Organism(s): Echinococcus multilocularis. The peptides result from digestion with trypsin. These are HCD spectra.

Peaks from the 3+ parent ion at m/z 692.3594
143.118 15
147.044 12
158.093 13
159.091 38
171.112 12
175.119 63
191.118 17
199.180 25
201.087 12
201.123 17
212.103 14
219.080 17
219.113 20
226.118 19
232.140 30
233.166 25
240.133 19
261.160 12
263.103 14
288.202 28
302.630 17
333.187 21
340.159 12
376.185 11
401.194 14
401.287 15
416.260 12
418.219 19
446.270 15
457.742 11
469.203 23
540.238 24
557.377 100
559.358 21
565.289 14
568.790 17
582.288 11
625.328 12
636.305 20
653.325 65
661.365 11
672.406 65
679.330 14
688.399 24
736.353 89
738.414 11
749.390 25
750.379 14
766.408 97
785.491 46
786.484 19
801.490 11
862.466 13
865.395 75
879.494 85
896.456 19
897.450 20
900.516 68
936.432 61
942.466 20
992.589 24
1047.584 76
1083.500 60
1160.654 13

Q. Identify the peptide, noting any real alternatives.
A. IPQNEAIIIFAEGNFWGR, 99%

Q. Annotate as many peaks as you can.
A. 175.119 = y(1), 232.140 = y(2), 418.219 = y(3), 565.289 = y(4), 679.330 = y(5), 736.353 = y(6), 865.395 = y(7), 936.432 = y(8), 1083.500 = y(9), 582.288 = b(5), 653.325 = b(6), 766.408 = b(7), 879.494 = b(8), 158.093 = y(1)-NH3, 401.194 = y(3)-NH3, 636.305 = b(6)-NH3, 749.390 = b(7)-NH3, 862.466 = b(8)-NH3, 625.328 = a(6), 738.414 = a(7), 191.118 = int FA-CO, 201.087 = int EA, 219.113 = int FA, 226.118 = int PQ, 233.166 = int IF-CO, 261.160 = int IF, 340.159 = int PQN, 469.203 = int PQNE, 540.238 = int PQNEA, 159.091 = immonium W
Likely co-fragmented peptide: QKEPNFGLLFDIDGVLLR, charge 3, m/z 692.05; its peaks: 288.202 = y(2), 401.287 = y(3), 557.377 = y(5), 672.406 = y(6), 785.491 = y(7), 900.516 = y(8), 1047.584 = y(9)